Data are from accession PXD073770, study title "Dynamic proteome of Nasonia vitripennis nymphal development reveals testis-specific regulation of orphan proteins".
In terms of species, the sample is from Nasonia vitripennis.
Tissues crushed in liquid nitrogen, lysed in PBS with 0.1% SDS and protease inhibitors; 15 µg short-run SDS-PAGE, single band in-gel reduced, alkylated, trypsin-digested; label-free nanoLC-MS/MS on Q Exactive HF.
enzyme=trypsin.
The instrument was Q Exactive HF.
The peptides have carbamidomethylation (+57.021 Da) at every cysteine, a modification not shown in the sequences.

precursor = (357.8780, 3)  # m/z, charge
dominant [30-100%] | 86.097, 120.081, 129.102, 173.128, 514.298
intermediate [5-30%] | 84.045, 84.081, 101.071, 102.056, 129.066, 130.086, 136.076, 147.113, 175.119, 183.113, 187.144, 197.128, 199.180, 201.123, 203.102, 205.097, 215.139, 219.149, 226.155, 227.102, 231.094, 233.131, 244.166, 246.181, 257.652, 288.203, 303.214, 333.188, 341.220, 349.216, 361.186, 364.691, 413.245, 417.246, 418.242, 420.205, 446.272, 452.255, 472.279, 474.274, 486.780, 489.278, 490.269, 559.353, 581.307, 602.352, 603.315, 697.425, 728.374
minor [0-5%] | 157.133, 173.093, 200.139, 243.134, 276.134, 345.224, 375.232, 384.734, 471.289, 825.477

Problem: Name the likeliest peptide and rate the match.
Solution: VFGAPKPEVK [0.99]

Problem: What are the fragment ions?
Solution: {"84.045": "immonium E-H2O", "84.081": "immonium K-NH3", "102.056": "immonium E", "120.081": "immonium F", "129.102": "y1-H2O", "130.086": "y1-NH3", "147.113": "y1", "219.149": "a2", "246.181": "y2", "276.134": "int FGA", "349.216": "y6^2", "384.734": "y7^2", "413.245": "y8^2", "472.279": "y4", "486.780": "y9^2", "697.425": "y6", "825.477": "y8"}

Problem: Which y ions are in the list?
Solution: y1, y2, y4, y6, y7, y8 and y9.